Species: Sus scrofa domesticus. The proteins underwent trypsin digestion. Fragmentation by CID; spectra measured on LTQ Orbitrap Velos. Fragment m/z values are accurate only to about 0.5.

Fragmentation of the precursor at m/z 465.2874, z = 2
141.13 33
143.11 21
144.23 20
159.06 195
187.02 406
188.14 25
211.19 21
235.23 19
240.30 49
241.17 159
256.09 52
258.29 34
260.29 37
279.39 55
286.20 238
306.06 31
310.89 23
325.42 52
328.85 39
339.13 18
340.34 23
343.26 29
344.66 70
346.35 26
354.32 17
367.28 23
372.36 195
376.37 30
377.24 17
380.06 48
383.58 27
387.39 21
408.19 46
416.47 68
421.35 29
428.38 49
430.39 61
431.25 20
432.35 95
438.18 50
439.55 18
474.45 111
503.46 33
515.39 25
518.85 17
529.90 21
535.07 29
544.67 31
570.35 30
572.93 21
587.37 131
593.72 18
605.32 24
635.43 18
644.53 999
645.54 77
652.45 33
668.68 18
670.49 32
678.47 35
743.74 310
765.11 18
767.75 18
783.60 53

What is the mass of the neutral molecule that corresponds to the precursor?
The value is 928.560 Da, the product of (m/z − 1.00728) and 2.

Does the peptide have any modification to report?
No modification to report.

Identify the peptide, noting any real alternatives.
DAVGITLIK (high)

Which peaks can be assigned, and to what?
ion	m/z
y_2	260.29
y_4	474.45
y_5	587.37
y_6	644.53
y_7	743.74
y_7^2	372.36
b_2	187.02
b_3	286.20
b_4	343.26
b_7	670.49
b_8	783.60
b_7-H2O	652.45
a_2	159.06
a_3	258.29
a_5	428.38
y_6 isotope	645.54